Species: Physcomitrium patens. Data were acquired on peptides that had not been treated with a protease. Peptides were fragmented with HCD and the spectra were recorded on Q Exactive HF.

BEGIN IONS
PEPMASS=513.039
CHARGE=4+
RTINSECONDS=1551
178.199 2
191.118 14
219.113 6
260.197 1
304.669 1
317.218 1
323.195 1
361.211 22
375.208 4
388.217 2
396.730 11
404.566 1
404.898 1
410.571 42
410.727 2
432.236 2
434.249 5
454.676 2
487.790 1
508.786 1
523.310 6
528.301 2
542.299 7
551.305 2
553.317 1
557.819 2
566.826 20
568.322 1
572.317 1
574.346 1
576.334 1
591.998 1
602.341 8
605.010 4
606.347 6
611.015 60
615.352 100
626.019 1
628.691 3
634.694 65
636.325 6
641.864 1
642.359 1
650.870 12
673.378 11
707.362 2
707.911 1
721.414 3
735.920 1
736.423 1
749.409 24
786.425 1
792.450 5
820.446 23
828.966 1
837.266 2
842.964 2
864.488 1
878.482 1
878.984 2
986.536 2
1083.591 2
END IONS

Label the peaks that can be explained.
191.118: a2, 219.113: b2, 260.197: y2, 317.218: y3, 375.208: b7++, 388.217: int KSTA, 410.571: y12+++, 410.727: b8++, 432.236: b4, 434.249: y13+++, 487.790: y9++, 508.786: prec-NH3++++, 523.310: y10++, 557.819: y11-H2O++, 566.826: y11++, 576.334: y6, 606.347: y12-H2O++, 611.015: y18+++, 615.352: y12++, 634.694: y19+++, 636.325: b6, 641.864: y13-H2O++, 642.359: y13-NH3++, 650.870: y13++, 721.414: a7, 735.920: y15++, 736.423: y15++ isotope, 749.409: b7, 792.450: a8, 820.446: b8

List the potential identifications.
FAGRFGLAPSANRKSTAGLK (confidence 99%)

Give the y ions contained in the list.
y2, y3, y6, y9, y10, y11, y12, y13, y15, y18 and y19.

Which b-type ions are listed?
b2, b4, b6, b7 and b8.

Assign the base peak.
You are looking at y12++ at m/z 615.352, which corresponds to the last 12 residues (PSANRKSTAGLK), charge 2+.